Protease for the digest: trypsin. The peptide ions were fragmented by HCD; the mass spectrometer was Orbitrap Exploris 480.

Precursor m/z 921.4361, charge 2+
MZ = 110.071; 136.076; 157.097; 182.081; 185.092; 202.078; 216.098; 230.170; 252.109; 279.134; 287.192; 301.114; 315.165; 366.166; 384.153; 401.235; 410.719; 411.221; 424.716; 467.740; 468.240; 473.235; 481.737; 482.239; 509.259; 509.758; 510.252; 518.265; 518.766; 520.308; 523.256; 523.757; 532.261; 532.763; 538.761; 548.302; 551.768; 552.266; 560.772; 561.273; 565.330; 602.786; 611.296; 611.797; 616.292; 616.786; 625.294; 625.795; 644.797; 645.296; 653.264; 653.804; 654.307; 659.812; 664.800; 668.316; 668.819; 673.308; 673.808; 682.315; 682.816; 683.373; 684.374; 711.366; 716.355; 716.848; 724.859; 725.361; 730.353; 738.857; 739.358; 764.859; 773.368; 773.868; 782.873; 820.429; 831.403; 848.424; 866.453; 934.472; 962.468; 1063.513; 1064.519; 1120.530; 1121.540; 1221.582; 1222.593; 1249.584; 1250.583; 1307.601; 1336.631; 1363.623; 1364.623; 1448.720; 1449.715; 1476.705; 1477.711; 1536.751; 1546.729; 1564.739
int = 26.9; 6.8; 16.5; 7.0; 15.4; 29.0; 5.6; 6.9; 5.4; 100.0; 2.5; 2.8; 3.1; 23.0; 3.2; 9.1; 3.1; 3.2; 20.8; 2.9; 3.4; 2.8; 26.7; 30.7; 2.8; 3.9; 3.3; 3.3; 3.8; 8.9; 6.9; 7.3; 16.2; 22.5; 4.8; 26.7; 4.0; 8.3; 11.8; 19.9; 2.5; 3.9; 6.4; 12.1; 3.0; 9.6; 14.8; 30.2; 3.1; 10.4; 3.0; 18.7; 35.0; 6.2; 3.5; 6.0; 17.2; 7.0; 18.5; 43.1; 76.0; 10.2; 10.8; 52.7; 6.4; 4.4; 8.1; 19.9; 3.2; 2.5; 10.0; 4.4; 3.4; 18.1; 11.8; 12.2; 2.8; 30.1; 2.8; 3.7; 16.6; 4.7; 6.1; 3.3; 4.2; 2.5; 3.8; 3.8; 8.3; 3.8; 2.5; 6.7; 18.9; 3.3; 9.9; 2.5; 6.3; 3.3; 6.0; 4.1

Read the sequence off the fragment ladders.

The precursor m/z of 921.4361 at charge 2+ translates to a neutral mass of 1840.858 Da.

Take water plus a proton (19.018) as the start and read the y series from the C-terminus:
y1 182.081: +163.063 = Y
y2 279.134: +97.053 = P
y3 366.166: +87.032 = S
From the final y ion to the whole peptide (MH+): 1475.70 = a gap, left open

b series, N-terminal end first, starting from the mass of a proton (1.007):
b1 287.192: +286.185 = G with the terminal +229.16
b2 401.235: +114.043 = N
b3 548.302: +147.067 = F
b4 711.366: +163.064 = Y
b5 848.424: +137.058 = H
b6 962.468: +114.044 = N
b7 1063.513: +101.045 = T
b8 1120.530: +57.017 = G
b9 1249.584: +129.054 = E
b? 1363.623: +114.039 = tentatively N, or G + G
b? 1476.705: +113.082 = L/I
Delta (MH+ - H2O - last b): 347.15 = a gap, left open

That gives [TMT6plex]-GNFYHNTGE(114.039 Da)LSPY; these steps do not settle the rest. L stands for leucine or isoleucine, which have the same mass.

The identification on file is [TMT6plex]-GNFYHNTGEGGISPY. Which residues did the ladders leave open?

The gap of 114.039 is GG, calculated 114.043.
Whole peptide: calculated 1840.858 Da, measured 1840.858.

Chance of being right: 0.99
Labelled peaks: 110.071 immonium H; 136.076 immonium Y; 157.097 SP-CO internal; 182.081 y1; 185.092 SP internal; 216.098 NT internal; 230.170 tag ion; 252.109 HN internal; 279.134 y2; 287.192 b1; 301.114 GEGG internal; 315.165 GGIS internal; 366.166 y3; 401.235 b2; 518.265 y5-H2O; 520.308 a3; 523.256 b7-H2O++; 523.757 b7-H2O++ iso1; 532.261 b7++; 548.302 b3; 551.768 b8-H2O++; 560.772 b8++; 616.292 b9-H2O++; 616.786 b9-NH3++; 625.294 b9++; 644.797 b10-H2O++; 645.296 b10-NH3++; 653.804 b10++; 673.308 b11-H2O++; 673.808 b11-NH3++; 682.315 b11++; 683.373 a4; 711.366 b4; 738.857 b12++; 773.368 b13-H2O++; 820.429 a5; 831.403 b5-NH3; 848.424 b5; 934.472 a6; 962.468 b6; 1063.513 b7; 1064.519 b7 iso1; 1120.530 b8; 1121.540 b8 iso1; 1221.582 a9; 1249.584 b9; 1363.623 b11; 1448.720 a12; 1476.705 b12